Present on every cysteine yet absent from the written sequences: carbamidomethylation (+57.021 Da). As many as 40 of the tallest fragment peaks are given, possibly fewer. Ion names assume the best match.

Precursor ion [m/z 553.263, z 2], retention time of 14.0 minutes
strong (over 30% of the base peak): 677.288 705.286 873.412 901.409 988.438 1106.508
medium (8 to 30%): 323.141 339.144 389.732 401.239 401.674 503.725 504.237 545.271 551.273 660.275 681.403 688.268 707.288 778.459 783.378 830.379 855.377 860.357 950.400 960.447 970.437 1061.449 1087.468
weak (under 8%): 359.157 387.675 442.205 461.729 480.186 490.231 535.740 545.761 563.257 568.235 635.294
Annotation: 401.239 y_4+ | 783.378 y_7+ +MNH | 323.141 b_4+ | 568.235 b_6+ +MN | 705.286 b_7+ +H | 401.674 b_8++ +P | 901.409 b_9+ +V | 988.438 b_10+ +S | 688.268 b_7-NH3+ | 442.205 b_9-H2O++ | 970.437 b_10-H2O+ | 677.288 a_7+ | 873.412 a_9+ | 960.447 a_10+
Ranked matches:
1. AGGHMNHPVSV | very strong, 99%
Monoisotopic mass: 1104.5135 Da; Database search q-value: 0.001; Protein match: Alpha/beta hydrolase family protein (CCNA_01943, A0A0H3C8L2); Protein positions: 37-47; Neutral mass: 1104.511 Da; Peptide ends: one end was not made by the enzyme

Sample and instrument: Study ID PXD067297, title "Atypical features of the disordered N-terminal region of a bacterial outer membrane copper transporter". Origin (species): Caulobacter vibrioides NA1000. Sample details: strain: NA1000; medium: PYE. Digest: trypsin. The instrument was timsTOF Pro.